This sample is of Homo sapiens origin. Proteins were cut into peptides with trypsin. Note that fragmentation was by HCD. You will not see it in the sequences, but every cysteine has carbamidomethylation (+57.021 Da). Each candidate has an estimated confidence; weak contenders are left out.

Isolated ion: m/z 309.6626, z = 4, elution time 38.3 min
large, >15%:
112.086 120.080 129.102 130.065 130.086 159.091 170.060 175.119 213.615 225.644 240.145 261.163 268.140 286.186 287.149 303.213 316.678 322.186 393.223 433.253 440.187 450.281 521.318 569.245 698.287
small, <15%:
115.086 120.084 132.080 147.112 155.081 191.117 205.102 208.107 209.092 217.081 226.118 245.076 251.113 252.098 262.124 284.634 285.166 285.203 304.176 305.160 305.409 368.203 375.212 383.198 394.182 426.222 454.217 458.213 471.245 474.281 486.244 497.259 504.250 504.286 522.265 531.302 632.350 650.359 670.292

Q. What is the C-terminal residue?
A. The residue is lysine (K).

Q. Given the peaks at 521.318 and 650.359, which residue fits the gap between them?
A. A residue mass of 129.043, that of glutamate (E), matches the observed gap of 129.041.

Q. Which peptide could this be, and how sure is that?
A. QRWDEAFRK, very strong, 99%

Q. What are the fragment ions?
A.
- 112.086: R-NH3 immonium
- 120.080: F immonium
- 129.102: y1-H2O+
- 130.086: y1-NH3+
- 147.112: y1+
- 159.091: W immonium
- 217.081: internal DE-CO
- 225.644: y3++
- 245.076: internal DE
- 261.163: y4++
- 268.140: b2-NH3+
- 284.634: b4-H2O++
- 285.166: b2+
- 285.203: y2-H2O+
- 286.186: y2-NH3+
- 303.213: y2+
- 304.176: internal FR
- 305.160: precursor-H2O++++
- 305.409: precursor-NH3++++
- 316.678: y5-H2O++
- 375.212: internal AFR
- 383.198: y6++
- 433.253: y3-NH3+
- 450.281: y3+
- 454.217: b3-NH3+
- 458.213: internal RWD
- 471.245: b3+
- 521.318: y4+
- 569.245: b4-NH3+
- 632.350: y5-H2O+
- 650.359: y5+
- 698.287: b5-NH3+

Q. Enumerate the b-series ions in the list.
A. b2 and b3.

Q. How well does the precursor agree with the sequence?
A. A theoretical m/z of 309.6625 puts the error at +0.5 ppm.